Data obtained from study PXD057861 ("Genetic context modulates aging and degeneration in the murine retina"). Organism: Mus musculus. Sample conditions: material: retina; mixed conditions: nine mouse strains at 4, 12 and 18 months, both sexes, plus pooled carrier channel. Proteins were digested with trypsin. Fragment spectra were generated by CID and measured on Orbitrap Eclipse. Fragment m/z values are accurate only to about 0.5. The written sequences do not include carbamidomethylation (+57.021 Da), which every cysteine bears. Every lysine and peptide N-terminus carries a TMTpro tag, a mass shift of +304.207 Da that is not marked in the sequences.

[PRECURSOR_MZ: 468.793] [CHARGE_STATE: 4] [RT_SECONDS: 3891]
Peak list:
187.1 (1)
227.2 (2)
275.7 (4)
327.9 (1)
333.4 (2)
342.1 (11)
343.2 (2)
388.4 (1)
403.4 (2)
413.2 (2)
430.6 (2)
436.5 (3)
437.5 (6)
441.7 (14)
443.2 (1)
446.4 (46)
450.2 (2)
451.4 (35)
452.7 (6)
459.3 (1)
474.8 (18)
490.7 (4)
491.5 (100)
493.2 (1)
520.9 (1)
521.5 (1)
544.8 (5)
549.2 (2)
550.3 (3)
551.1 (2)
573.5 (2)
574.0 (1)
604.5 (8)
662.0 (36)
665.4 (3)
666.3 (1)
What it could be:
#1 MIKPEDVK 0.99
Modifications: only the fixed ones; Backbone bonds with an ion: 4 of 7; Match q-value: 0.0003; Protein: Recoverin (Rcvrn, P34057); Protein positions: 132-139; Order taken from the database: M1-K3, P4-E5
Peak labels:
m/z 446.4: y5++
m/z 451.4: y1
m/z 491.5: b3++
m/z 550.3: y2
m/z 604.5: b5++
m/z 662.0: b6++
m/z 665.4: y3
m/z 666.3: y3 iso1